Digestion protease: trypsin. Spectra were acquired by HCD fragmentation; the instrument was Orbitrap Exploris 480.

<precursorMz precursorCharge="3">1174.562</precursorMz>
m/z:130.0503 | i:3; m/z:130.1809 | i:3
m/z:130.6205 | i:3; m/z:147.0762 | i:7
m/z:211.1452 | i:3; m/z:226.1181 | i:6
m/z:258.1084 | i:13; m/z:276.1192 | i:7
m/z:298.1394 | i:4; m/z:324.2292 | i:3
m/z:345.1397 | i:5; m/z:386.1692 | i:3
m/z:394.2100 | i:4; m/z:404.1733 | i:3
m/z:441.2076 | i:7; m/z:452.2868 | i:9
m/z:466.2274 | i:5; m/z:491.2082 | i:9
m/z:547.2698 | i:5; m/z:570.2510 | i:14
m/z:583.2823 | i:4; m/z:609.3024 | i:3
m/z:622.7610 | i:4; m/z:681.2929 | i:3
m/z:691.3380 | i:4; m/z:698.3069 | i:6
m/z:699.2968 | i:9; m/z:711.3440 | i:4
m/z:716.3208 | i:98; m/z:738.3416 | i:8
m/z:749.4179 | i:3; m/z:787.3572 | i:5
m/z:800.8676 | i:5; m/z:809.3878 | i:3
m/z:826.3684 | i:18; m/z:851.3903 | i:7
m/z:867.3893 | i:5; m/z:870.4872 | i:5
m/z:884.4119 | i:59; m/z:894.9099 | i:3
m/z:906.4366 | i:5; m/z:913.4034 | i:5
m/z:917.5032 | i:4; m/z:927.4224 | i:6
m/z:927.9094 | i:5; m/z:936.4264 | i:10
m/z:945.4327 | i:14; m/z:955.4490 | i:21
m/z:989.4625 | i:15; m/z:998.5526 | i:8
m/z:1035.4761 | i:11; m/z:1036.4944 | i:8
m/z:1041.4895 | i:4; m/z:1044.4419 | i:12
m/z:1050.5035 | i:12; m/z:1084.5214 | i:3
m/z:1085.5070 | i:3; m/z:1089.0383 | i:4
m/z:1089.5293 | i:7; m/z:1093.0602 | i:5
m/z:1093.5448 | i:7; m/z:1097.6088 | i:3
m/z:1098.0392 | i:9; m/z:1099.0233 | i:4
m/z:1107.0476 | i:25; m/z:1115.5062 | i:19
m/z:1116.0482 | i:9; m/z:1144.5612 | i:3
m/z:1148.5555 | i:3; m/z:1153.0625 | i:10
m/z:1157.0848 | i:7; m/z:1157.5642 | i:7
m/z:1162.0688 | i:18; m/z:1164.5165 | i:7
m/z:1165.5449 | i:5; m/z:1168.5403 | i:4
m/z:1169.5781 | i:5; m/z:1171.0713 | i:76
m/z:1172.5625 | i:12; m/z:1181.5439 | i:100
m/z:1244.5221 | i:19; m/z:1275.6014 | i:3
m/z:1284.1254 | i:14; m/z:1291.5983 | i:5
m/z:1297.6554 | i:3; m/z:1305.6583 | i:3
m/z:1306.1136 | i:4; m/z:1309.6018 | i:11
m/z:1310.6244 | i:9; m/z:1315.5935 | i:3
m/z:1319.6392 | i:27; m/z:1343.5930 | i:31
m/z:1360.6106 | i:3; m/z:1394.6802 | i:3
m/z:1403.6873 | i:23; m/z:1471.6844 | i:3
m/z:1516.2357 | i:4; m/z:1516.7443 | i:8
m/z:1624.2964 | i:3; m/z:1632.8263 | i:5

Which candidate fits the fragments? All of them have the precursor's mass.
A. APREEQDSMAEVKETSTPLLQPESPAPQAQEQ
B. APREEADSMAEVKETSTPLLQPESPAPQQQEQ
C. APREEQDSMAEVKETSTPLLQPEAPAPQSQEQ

C.

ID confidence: 99%
Labelled peaks: 130.0503 [y1-NH3], 147.0762 [y1], 211.1452 [internal PL], 226.1181 [internal QP], 258.1084 [y2-H2O], 276.1192 [y2], 298.1394 [internal PEA], 324.2292 [internal PLL], 345.1397 [internal SQE], 386.1692 [y3-H2O], 394.2100 [internal PAPQ], 404.1733 [y3], 441.2076 [internal PQSQ], 452.2868 [internal PLLQ], 466.2274 [internal PEAPA], 491.2082 [y4], 570.2510 [internal PQSQE], 583.2823 [b5], 609.3024 [internal PAPQSQ], 622.7610 [b11^2], 698.3069 [y6-H2O], 699.2968 [y6-NH3], 711.3440 [b6], 716.3208 [y6], 787.3572 [y7], 800.8676 [b14^2], 826.3684 [b7], 851.3903 [b15^2], 867.3893 [y8-NH3], 884.4119 [y8], 894.9099 [b16^2], 913.4034 [b8], 936.4264 [b17-H2O^2], 945.4327 [b17^2], 955.4490 [y9], 1041.4895 [b19-H2O^2], 1044.4419 [b9], 1050.5035 [b19^2], 1098.0392 [b20-H2O^2], 1107.0476 [b20^2], 1162.0688 [b21-H2O^2], 1164.5165 [y11-NH3], 1171.0713 [b21^2], 1181.5439 [y11], 1244.5221 [b11], 1275.6014 [b23-NH3^2], 1284.1254 [b23^2], 1291.5983 [y12-H2O], 1309.6018 [y12], 1310.6244 [b24-H2O^2], 1315.5935 [a12], 1319.6392 [b24^2], 1343.5930 [b12], 1394.6802 [b26-H2O^2], 1403.6873 [b26^2], 1471.6844 [b13], 1516.2357 [b28^2], 1516.7443 [b28^2 M+1], 1632.8263 [y15]